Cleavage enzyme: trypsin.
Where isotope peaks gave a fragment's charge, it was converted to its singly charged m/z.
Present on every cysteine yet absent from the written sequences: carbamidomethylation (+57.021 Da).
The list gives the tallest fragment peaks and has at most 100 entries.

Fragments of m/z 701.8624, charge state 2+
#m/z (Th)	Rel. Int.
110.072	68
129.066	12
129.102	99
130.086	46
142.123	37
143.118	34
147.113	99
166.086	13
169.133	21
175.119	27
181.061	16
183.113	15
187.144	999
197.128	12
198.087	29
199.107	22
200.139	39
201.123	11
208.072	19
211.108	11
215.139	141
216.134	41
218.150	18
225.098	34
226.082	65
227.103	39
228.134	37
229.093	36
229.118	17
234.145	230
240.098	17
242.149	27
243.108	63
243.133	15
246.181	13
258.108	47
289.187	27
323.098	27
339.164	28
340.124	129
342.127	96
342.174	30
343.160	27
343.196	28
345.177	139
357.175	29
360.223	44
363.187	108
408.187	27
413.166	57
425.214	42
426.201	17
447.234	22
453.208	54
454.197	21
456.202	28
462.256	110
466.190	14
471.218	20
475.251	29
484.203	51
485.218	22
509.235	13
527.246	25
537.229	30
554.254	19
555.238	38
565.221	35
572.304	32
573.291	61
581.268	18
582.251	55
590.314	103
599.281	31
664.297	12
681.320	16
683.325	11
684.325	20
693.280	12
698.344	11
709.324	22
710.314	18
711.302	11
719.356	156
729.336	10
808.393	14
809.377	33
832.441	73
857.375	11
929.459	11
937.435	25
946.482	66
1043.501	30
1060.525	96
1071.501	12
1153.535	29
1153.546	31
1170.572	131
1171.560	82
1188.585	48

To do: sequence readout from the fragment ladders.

At charge 2+, a precursor m/z of 701.8624 gives a neutral mass of 1401.710 Da.

The y-ion series, read from the C-terminus, with a start of 19.018 (water plus a proton):
y1 147.113: +128.095 = K
y2 234.145: +87.032 = S
y3 363.187: +129.042 = E
y4 462.256: +99.069 = V
y5 590.314: +128.058 = Q
y6 719.356: +129.042 = E
y7 832.441: +113.085 = L/I
y8 946.482: +114.041 = N
y9 1060.525: +114.043 = N
y10 1188.585: +128.060 = Q
MH+ - last y ion: 214.13 = a gap consistent with L/I + T

b-ion series, N-terminus onward, starting at 1.007 (a proton):
b2 215.139: +214.132 = a gap consistent with L/I + T
b3 343.196: +128.057 = Q

What the steps support is {214.132}QNNLEQVESK; they leave the rest open. Each L may be isoleucine.

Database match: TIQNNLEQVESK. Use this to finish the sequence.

- TI: calculated 214.132, observed 214.132
Total: 1401.710 Da calculated, 1401.710 Da from the precursor.

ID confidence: 0.99
Fragment annotation:
ion	m/z
a2	187.144
y2	234.145
y6	719.356
b2	215.139
y3-H2O	345.177
y10-H2O	1170.572
y4	462.256
y3	363.187
y5	590.314
y1-H2O	129.102
y1	147.113
y9	1060.525
y10-NH3	1171.560
y7	832.441
y8	946.482
QN internal	243.108
y5-NH3	573.291
y10	1188.585
EQ internal	258.108
y1-NH3	130.086
y2-H2O	216.134
NL-CO internal	200.139
NL internal	228.134
NN internal	229.093
y5-H2O	572.304
y9-NH3	1043.501
NNL internal	342.174
NLE internal	357.175
NLE-H2O internal	339.164
b3	343.196
IQ internal	242.149
NNLE internal	471.218
b5-NH3	554.254
EQ-H2O internal	240.098
VE internal	229.118
LE internal	243.133
b2-H2O	197.128
y8-NH3	929.459
VE-H2O internal	211.108
VE-CO internal	201.123